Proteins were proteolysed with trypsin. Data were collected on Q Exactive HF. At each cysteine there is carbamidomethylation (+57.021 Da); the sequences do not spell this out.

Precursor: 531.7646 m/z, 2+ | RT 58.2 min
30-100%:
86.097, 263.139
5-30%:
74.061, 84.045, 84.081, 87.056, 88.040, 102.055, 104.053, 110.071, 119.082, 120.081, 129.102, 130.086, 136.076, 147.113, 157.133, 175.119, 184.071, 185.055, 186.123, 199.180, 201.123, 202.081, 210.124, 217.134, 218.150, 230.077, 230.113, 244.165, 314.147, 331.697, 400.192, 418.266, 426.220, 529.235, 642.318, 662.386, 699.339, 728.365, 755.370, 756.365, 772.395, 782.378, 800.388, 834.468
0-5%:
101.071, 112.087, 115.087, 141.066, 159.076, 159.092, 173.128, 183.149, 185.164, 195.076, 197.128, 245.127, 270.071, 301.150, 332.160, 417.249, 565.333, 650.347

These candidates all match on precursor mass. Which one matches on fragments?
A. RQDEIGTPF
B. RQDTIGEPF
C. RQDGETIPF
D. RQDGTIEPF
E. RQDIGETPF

Candidate A. Count of matched b and y ions: 6 for A, 3 for B, 3 for C, 3 for D and 4 for E.

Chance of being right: 98%
Fragment ions: y2+ 263.139, L/I immonium 86.097, a7+ 772.395, b4+ 529.235, F immonium 120.081, b7+ 800.388, D immonium 88.040, T immonium 74.061, b7-H2O+ 782.378, b3+ 400.192, b6+ 699.339, b5+ 642.318, E-H2O immonium 84.045, E immonium 102.055, Q immonium 101.071, y2-H2O+ 245.127, R-NH3 immonium 112.087